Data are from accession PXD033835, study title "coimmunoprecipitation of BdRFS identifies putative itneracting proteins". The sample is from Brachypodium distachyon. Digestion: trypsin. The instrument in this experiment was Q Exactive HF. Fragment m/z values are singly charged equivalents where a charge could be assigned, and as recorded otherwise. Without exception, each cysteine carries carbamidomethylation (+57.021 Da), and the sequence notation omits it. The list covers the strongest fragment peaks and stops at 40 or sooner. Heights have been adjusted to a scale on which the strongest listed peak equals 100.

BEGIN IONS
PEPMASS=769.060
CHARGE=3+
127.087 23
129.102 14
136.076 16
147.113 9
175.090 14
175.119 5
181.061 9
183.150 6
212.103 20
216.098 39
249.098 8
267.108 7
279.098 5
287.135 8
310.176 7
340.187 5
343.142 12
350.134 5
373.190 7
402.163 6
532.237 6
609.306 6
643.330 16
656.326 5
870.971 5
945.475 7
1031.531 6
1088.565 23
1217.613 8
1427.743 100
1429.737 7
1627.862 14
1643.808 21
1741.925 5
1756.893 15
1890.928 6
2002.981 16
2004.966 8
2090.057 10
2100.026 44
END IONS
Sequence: SQADYISIPIEGPYKPAHYR, probability 99%
PTMs: none
Formula: C106H157N27O31
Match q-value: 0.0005
From protein: Adenosylhomocysteinase (LOC100825651, A0A0Q3HJQ0)
Position in protein: 465-484
Residues the ladder does not order: S1-Q2, S7-I8, P9-I10, P13-K15, P16-Y19
Fragment annotation: imm. Y 136.076; y1 175.119; b2 216.098; internal DY 279.098; b3 287.135; internal PIE 340.187; internal ADY 350.134; b4 402.163; y10++ 609.306; y5 643.330; y15++ 870.971; y8 1031.531; b10 1088.565; b11 1217.613; y12 1427.743; y14 1627.862; y18 2090.057